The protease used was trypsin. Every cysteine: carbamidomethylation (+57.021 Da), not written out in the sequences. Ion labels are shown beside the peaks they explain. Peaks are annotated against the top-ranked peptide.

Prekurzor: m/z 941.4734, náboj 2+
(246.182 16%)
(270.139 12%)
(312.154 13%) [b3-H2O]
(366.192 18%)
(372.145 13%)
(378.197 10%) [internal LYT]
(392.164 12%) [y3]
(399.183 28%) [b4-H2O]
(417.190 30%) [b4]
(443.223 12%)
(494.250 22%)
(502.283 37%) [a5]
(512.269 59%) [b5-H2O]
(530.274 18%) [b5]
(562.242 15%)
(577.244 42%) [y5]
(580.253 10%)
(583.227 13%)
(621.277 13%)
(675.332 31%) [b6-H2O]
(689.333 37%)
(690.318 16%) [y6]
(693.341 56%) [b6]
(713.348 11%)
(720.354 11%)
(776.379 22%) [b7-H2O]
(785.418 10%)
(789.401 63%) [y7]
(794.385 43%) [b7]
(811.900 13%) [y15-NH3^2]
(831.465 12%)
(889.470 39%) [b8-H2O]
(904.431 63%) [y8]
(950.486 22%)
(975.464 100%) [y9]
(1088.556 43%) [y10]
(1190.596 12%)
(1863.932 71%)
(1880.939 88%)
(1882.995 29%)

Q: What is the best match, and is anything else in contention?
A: EISSLYTLADVINAGCR
How sure: 0.99